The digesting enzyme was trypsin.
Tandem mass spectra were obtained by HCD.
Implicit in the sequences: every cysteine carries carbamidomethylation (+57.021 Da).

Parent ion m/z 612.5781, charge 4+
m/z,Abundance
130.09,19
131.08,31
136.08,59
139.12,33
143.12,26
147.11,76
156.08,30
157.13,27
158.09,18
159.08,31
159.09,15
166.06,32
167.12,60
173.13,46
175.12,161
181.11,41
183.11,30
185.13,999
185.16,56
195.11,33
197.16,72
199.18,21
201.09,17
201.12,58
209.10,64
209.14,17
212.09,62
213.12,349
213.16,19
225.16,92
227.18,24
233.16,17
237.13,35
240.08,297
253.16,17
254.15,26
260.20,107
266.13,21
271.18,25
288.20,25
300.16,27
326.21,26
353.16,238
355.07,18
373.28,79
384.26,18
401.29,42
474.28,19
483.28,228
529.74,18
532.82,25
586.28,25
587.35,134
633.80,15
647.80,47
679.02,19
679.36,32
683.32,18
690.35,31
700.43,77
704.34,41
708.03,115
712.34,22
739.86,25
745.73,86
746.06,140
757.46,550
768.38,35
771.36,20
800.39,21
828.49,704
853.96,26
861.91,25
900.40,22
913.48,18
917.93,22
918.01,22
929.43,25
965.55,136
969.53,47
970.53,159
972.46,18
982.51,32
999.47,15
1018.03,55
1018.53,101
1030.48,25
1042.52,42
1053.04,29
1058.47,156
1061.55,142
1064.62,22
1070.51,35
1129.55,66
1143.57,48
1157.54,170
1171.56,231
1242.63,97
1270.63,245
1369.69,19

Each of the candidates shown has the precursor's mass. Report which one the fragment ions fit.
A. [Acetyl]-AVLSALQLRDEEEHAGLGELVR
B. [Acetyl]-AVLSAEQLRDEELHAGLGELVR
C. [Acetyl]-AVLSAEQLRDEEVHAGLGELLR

Result: C, [Acetyl]-AVLSAEQLRDEEVHAGLGELLR. Number of matched b and y ions: 9 for A, 13 for B and 20 for C.

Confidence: 99%
Fragment ions:
  185.13 a2
  828.49 y8
  757.46 y7
  213.12 b2
  483.28 y9++
  175.12 y1
  1061.55 y19++
  746.06 y20+++ isotope
  965.55 y9
  587.35 y5
  708.03 y19+++
  1018.53 y18++ isotope
  745.73 y20+++
  700.43 y6
  209.10 internal HA
  201.12 internal LS
  185.16 internal VL-CO
  1018.03 y18++
  173.13 internal LS-CO
  401.29 y3
  181.11 internal HA-CO
  237.13 internal VH
  195.11 b2-H2O
  679.36 y18+++ isotope
  982.51 y17++
  159.08 internal SA
  131.08 internal SA-CO
  183.11 internal LS-H2O
  300.16 internal LGE
  853.96 y15++
  326.21 b3
  288.20 y2
  532.82 y10++
  271.18 y2-NH3
  227.18 internal LL
  1064.62 y10
  199.18 internal LL-CO
  266.13 internal HAG
  213.16 internal VL
  679.02 y18+++
  474.28 y9-H2O++
  384.26 y3-NH3
  158.09 y1-NH3
  209.14 internal VH-CO
  201.09 internal AE